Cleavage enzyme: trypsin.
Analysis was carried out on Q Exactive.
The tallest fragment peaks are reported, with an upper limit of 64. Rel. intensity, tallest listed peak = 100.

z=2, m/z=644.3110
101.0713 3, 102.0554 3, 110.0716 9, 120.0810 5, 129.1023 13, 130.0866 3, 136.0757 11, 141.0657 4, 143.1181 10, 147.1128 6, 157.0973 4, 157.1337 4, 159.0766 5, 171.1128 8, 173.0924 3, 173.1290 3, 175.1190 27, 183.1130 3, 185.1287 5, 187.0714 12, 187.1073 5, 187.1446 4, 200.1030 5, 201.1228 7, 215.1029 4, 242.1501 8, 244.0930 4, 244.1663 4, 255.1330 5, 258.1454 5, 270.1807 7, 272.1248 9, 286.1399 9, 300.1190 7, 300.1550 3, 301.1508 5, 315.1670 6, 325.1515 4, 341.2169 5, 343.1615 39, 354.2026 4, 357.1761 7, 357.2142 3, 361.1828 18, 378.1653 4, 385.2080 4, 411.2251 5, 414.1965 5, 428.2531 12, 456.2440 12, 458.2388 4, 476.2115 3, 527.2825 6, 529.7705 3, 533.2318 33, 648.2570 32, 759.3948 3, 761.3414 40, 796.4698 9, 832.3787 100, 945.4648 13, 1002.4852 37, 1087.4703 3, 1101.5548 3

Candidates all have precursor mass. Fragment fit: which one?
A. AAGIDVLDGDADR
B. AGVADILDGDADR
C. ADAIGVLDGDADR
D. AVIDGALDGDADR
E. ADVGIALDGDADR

Answer E: ADVGIALDGDADR.

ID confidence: 99%
Annotated peaks: internal VG-CO (129.10), internal GI-CO (143.12), internal VG (157.10), internal IA-CO (157.13), a2 (159.08), internal GI (171.11), y1 (175.12), internal IA (185.13), b2 (187.07), internal DV-CO (187.11), internal DV (215.10), internal GIA (242.15), internal GDA (244.09), a3 (258.15), internal VGI (270.18), internal DVG (272.12), b3 (286.14), internal ALD (300.16), a4 (315.17), b4-H2O (325.15), internal VGIA (341.22), b4 (343.16), internal ALDG (357.18), y3 (361.18), internal DVGI (385.21), a5 (428.25), b5 (456.24), y4 (476.21), b6 (527.28), y5 (533.23), y6 (648.26), y7 (761.34), y8 (832.38), y9 (945.46), y10 (1002.49), y11 (1101.55)